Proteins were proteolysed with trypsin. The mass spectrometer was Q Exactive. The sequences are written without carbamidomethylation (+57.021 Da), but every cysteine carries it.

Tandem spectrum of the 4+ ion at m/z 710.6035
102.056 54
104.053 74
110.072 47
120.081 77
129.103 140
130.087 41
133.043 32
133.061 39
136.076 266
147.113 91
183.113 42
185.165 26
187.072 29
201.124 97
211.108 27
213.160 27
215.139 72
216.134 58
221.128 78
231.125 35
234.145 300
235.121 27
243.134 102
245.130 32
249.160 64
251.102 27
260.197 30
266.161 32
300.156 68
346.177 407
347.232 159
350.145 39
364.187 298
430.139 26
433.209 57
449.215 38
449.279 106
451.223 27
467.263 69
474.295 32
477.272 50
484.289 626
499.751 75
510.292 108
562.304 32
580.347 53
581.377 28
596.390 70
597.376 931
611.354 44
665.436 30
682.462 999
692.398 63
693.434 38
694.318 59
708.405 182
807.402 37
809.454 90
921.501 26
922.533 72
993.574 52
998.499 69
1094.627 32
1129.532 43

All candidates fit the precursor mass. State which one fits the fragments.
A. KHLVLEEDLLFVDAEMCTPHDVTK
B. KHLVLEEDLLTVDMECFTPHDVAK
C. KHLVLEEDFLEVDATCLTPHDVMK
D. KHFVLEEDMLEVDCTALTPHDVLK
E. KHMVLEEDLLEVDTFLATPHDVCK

D
Matched ions (b and y): 4 for A, 2 for B, 3 for C, 13 for D and 2 for E.

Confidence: near certain
Ions assigned: 102.06 is imm E | 104.05 is imm M | 110.07 is imm H | 120.08 is imm F | 129.10 is y1-H2O+ | 130.09 is y1-NH3+ | 133.04 is imm C(cam) | 147.11 is y1+ | 260.20 is y2+ | 266.16 is b2+ | 474.30 is y4+ | 499.75 is b8++ | 611.35 is y5+ | 708.41 is y6+ | 809.45 is y7+ | 922.53 is y8+ | 993.57 is y9+ | 998.50 is b8+ | 1094.63 is y10+ | 1129.53 is b9+